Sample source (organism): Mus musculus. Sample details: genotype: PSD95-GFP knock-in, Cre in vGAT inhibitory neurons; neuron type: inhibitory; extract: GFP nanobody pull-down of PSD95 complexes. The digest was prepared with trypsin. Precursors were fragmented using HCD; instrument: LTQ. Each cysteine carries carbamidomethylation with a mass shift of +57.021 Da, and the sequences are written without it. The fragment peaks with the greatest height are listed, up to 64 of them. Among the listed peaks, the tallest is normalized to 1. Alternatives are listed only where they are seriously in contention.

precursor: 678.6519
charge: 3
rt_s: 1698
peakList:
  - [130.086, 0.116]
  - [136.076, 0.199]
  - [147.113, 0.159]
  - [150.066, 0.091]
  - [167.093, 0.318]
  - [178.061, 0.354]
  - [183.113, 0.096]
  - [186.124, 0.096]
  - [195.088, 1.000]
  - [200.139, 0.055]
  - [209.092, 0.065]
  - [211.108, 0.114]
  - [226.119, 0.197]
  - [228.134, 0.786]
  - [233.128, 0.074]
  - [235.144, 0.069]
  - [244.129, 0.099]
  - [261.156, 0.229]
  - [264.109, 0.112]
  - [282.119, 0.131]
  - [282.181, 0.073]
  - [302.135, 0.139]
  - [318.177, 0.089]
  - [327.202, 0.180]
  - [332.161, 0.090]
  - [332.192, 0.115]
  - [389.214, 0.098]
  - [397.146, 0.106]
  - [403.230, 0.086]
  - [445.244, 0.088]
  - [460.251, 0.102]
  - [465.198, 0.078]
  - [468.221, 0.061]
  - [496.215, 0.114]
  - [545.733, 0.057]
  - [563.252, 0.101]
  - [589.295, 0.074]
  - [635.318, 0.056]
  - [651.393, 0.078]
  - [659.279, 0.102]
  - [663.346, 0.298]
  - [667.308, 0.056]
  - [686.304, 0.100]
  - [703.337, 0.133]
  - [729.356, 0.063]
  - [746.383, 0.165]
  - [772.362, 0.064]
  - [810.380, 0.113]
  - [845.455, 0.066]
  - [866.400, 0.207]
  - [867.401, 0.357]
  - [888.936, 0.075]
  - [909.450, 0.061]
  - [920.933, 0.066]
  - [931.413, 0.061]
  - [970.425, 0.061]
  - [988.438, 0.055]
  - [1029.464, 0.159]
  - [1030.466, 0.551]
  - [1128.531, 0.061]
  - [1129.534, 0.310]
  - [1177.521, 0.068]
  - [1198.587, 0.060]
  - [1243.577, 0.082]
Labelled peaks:
147.113  y1 +K
261.156  y2 +N
332.192  y3 +A
403.230  y4 +A
663.346  y6 +PY
810.380  y7 +M[Oxidation]
909.450  y8 +V
195.088  b2 +GH
282.119  b3 +S
397.146  b4 +D
496.215  b5 +V
659.279  b6 +Y
772.362  b7 +I
988.438  b9 +SE
563.252  b10 2+ +H
686.304  b12 2+ +VM[Oxidation]
130.086  y1-NH3
244.129  y2-NH3
746.383  y7-CH4SO
845.455  y8-CH4SO
1198.587  y11-CH4SO
264.109  b3-H2O
970.425  b9-H2O
167.093  a2
468.221  a5
302.135  internal-SDV
332.161  internal-PYA
465.198  internal-SDVY
136.076  immonium Y
Suggested sequence: GHSDVYISEHVM[Oxidation]PYAANK
Certainty: 99%
Elemental formula: C89H132N24O29S
Calculated mass: 2032.9313 Da
Organism: Mus musculus
Order not shown by the fragments: G1-H2, S8-E9, P13-Y14
Likely co-fragmented peptide: INVYYNEAAGNK [z=2] - b2 228.134, y3 318.177, b3 327.202, y4 389.214, y5 460.251, y6 589.295, y7 703.337, y8 866.400, y9 1029.464, y10 1128.531